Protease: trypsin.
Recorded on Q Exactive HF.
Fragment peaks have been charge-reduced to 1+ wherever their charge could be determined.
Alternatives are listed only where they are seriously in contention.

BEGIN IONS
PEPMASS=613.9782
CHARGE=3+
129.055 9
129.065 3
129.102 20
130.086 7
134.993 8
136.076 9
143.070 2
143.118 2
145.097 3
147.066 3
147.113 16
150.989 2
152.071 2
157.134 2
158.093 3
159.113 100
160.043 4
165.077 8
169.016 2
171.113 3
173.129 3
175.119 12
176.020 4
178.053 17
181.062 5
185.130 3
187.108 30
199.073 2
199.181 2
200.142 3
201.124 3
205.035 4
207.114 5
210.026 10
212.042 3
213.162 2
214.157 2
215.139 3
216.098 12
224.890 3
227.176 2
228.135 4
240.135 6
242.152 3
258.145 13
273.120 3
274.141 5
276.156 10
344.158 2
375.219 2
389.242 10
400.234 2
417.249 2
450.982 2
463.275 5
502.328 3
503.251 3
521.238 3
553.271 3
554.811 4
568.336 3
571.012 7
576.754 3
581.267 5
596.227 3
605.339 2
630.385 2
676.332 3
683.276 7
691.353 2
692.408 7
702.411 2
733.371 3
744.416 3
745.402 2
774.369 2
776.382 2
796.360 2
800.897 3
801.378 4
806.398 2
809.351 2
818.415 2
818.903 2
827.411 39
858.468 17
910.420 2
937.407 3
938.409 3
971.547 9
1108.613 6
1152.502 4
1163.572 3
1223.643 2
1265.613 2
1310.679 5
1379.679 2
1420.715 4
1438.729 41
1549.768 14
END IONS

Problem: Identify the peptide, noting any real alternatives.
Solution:
1) SVSQGASDHINNQLLEK	99%

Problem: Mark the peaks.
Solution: 147.113 -> y1, 276.156 -> y2, 389.242 -> y3, 502.328 -> y4, 630.385 -> y5, 744.416 -> y6, 858.468 -> y7, 971.547 -> y8, 1108.613 -> y9, 554.811 -> y9(2+), 1223.643 -> y10, 1310.679 -> y11, 691.353 -> y12(2+), 1438.729 -> y13, 827.411 -> y15(2+), 187.108 -> b2, 274.141 -> b3, 129.102 -> y1-H2O, 130.086 -> y1-NH3, 258.145 -> y2-H2O, 1420.715 -> y13-H2O, 1549.768 -> y14-NH3, 818.415 -> y15-H2O(2+), 818.903 -> y15-NH3(2+), 774.369 -> b15-NH3(2+), 159.113 -> a2, 129.065 -> int GA, 199.181 -> int LL-CO, 200.142 -> int IN-CO, 214.157 -> int QL-CO, 216.098 -> int SQ, 227.176 -> int LL, 228.135 -> int IN, 242.152 -> int QL, 273.120 -> int SQG, 344.158 -> int SQGA

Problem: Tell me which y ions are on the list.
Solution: y1, y2, y3, y4, y5, y6, y7, y8, y9, y10, y11, y12, y13 and y15.

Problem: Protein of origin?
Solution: Serine/threonine-protein kinase RIO1 (RIO1, Q12196, Saccharomyces cerevisiae), residues 11 to 27.

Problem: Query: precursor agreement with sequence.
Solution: The m/z calculates to 613.9780, so the error is +0.3 ppm.

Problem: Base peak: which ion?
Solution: m/z 159.113 is assigned as a2, that is, the first 2 residues (SV), charge 1+, minus CO.